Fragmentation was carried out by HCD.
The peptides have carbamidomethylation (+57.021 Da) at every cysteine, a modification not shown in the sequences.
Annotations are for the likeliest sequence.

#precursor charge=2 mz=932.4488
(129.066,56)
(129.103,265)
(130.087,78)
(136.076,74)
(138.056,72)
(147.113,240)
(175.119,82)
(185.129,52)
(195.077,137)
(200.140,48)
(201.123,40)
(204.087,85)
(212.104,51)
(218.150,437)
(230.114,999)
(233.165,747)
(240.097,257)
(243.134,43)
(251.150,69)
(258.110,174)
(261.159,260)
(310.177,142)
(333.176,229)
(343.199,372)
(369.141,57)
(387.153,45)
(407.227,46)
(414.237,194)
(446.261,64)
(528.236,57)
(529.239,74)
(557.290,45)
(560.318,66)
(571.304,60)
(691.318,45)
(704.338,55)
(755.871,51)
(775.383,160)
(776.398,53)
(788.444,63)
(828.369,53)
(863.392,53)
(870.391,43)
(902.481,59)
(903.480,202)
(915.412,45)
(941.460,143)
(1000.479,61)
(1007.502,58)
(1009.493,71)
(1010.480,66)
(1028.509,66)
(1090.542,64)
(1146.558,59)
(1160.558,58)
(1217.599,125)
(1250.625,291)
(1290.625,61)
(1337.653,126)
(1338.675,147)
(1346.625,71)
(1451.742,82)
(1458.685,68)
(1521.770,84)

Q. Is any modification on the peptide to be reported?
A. No, none.

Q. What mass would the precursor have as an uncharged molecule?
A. From (m/z − 1.00728) × 2 we get 1862.883 Da.

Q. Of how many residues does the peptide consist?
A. It has 16 residues.

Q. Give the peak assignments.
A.
147.113  y1
218.150  y2
333.176  y3
446.261  y4
704.338  y6
775.383  y7
903.480  y8
1146.558  y10
1217.599  y11
1346.625  y12
261.159  b2
1160.558  b10
129.103  y1-H2O
130.087  y1-NH3
200.140  y2-H2O
201.123  y2-NH3
557.290  y5-H2O
233.165  a2
369.141  internal-EQE-H2O
387.153  internal-EQE

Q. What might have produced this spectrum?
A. FIEQEANEKAEEIDAK
How sure: 99%
Close rivals: none